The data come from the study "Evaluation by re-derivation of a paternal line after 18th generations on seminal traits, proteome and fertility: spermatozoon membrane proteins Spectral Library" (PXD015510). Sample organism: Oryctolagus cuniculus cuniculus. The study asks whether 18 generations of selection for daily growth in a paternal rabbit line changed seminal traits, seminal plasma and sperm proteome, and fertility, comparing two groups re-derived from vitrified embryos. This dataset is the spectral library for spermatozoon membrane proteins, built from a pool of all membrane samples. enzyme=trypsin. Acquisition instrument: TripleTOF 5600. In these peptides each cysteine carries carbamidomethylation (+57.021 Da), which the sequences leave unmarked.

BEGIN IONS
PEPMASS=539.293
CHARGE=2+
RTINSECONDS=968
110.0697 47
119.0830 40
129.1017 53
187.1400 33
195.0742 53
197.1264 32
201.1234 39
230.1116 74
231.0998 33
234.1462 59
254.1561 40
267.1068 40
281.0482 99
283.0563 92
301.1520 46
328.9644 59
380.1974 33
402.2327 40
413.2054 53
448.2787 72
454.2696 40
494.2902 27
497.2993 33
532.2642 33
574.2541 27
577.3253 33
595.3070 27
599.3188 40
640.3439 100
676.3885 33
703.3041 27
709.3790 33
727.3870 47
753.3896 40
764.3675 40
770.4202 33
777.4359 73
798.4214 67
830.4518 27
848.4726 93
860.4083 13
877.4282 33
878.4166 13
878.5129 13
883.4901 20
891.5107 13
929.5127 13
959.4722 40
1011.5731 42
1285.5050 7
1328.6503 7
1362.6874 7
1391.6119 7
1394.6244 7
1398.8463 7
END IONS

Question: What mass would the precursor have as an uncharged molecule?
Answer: Computed: 1076.571 Da. Method: (m/z − 1.00728) × 2.

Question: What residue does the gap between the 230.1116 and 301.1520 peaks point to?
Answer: Gap 71.0404: alanine (A), residue mass 71.0371.

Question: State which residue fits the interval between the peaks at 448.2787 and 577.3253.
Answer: A difference of 129.0466 is observed; it matches glutamate (E), residue mass 129.0426.

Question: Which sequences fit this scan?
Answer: TQATVETLSK
Chance of being right: 99%

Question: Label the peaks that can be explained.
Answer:
m/z 848.4726: y8
m/z 230.1116: b2
m/z 777.4359: y7
m/z 448.2787: y4
m/z 234.1462: y2
m/z 129.1017: y1-H2O
m/z 301.1520: b3
m/z 676.3885: y6
m/z 577.3253: y5
m/z 830.4518: y8-H2O